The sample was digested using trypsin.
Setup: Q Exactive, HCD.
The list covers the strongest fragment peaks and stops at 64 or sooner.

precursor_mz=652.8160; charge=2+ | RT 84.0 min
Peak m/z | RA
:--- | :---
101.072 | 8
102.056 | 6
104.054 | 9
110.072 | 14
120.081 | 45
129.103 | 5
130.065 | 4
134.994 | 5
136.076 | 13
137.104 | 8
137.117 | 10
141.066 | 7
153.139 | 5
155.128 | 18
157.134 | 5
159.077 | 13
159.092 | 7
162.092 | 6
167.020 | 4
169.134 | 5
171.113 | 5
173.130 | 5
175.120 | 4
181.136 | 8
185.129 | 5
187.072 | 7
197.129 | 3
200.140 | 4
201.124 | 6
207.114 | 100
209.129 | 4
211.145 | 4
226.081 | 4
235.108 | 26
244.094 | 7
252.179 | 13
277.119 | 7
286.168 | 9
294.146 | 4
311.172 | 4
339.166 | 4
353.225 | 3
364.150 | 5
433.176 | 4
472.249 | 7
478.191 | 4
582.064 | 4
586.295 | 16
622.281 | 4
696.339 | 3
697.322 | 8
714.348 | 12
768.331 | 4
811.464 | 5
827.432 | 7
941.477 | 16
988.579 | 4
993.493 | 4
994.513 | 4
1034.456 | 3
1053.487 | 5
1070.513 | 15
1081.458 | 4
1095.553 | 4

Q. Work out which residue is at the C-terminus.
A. Lysine, symbol K.

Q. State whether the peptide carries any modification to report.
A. Yes. Mods: a heavy SILAC label on K10.

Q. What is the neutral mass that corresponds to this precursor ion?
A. By the relation M = (m/z − 1.00728) × 2, M is 1303.617 Da.

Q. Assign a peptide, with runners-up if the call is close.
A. {"SFENIQNWMK[Label:13C(6)15N(2)]": "almost certain, 99%"}

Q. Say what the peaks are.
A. 155.128 is y1, 286.168 is y2, 472.249 is y3, 586.295 is y4, 714.348 is y5, 827.432 is y6, 941.477 is y7, 1070.513 is y8, 235.108 is b2, 364.150 is b3, 478.191 is b4, 137.117 is y1-H2O, 697.322 is y5-NH3, 1053.487 is y8-NH3, 207.114 is a2, 226.081 is internal EN-H2O, 244.094 is internal EN, 277.119 is internal FE, 101.072 is imm(Q), 102.056 is imm(E), 104.054 is imm(M), 120.081 is imm(F), 159.092 is imm(W)

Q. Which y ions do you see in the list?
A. y1, y2, y3, y4, y5, y6, y7 and y8.